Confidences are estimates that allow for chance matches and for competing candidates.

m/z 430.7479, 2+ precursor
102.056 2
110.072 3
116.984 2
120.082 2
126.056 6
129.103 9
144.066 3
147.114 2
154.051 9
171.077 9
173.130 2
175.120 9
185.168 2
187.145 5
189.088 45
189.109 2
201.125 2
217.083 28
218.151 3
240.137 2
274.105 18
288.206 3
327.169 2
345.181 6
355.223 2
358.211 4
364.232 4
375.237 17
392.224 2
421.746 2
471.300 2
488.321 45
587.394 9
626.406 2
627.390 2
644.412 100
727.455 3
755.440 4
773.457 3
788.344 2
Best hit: SEGVISLR (confident)
Precursor mass error: +5.7 ppm | Share of listed intensity explained: 79% | Backbone bonds with an ion: 7 of 7 | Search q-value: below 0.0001
Explained peaks: 102.056 E immonium; 173.130 internal IS-CO; 175.120 y1; 189.088 a2; 201.125 internal IS; 217.083 b2; 274.105 b3; 288.206 y2; 358.211 y3-NH3; 375.237 y3; 421.746 precursor-H2O^2; 471.300 y4-NH3; 488.321 y4; 587.394 y5; 626.406 y6-H2O; 627.390 y6-NH3; 644.412 y6; 755.440 y7-H2O; 773.457 y7

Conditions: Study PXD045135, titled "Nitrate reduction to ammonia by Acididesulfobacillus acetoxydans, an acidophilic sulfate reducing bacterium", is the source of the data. Species: Acididesulfobacillus acetoxydans. Experimental condition: strain: DSM 29876; material: cells; medium: anoxic basal medium with glycerol and yeast extract; time: mid-exponential phase; treatment: nitrate as electron acceptor (20 mM nitrate). Proteins were cut into peptides with trypsin. Instrument: Orbitrap Exploris 480, HCD.